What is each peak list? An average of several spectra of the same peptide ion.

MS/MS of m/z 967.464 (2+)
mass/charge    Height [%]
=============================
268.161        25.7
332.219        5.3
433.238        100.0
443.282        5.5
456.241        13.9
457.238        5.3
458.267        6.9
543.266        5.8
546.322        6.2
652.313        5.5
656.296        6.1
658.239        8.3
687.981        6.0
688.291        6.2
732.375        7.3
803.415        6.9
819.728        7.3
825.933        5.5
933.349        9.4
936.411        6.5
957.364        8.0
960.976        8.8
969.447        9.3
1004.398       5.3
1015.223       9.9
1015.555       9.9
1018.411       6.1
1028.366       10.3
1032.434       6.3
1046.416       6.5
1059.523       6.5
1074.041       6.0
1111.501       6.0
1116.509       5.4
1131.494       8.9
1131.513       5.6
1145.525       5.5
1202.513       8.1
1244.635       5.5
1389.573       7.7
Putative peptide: DAAVVSMNDDLAGEIPVAF
ID confidence: 0.90
Bond coverage: 7 of 18; Order not shown by the fragments: D1-V5, M7-D10, G13-E14, P16-F19
Assigned peaks: y4 433.238, y5 546.322, y7 732.375, y8 803.415, b5 456.241, b6 543.266, b10 1018.411, b11 1131.494, b12 1202.513, b7-H2O 656.296, internal-PVA 268.161, b5 iso1 457.238

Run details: The analysed material came from Zea mays. Fragmented by CID.